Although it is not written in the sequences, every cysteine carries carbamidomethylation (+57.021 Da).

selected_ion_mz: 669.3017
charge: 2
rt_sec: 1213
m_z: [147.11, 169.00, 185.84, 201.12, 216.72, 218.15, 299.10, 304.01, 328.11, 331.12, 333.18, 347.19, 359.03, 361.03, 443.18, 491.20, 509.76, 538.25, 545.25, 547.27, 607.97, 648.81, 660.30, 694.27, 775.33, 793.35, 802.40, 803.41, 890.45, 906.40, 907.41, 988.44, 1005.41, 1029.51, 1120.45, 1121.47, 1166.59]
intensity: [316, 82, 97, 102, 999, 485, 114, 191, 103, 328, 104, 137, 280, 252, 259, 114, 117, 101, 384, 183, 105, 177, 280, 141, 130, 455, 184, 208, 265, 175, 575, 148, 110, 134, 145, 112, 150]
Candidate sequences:
1. DEGPHSAVPDDAK | 99%
Modified residues: none
Theoretical neutral mass: 1336.5895 Da
Error: -0.5 ppm
Backbone bonds with an ion: 7 of 12
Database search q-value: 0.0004
Neutral mass: 1336.589 Da
Ions assigned: 218.15 -> y2 | 793.35 -> b8 | 545.25 -> y5 | 147.11 -> y1 | 660.30 -> p-H2O^2 | 802.40 -> y8 | 547.27 -> y11^2 | 1120.45 -> b11 | 694.27 -> b7 | 775.33 -> b8-H2O | 509.76 -> y10-H2O^2 | 1005.41 -> b10 | 333.18 -> y3 | 328.11 -> internal PDD | 201.12 -> y2-NH3 | 538.25 -> y11-H2O^2

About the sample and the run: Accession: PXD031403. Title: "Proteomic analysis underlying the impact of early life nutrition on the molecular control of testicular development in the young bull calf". Source organism: Bos taurus. Experimental condition: material: testes parenchyma. Digestion of the proteins employed trypsin. Mass spectrometer Q Exactive, fragmentation HCD.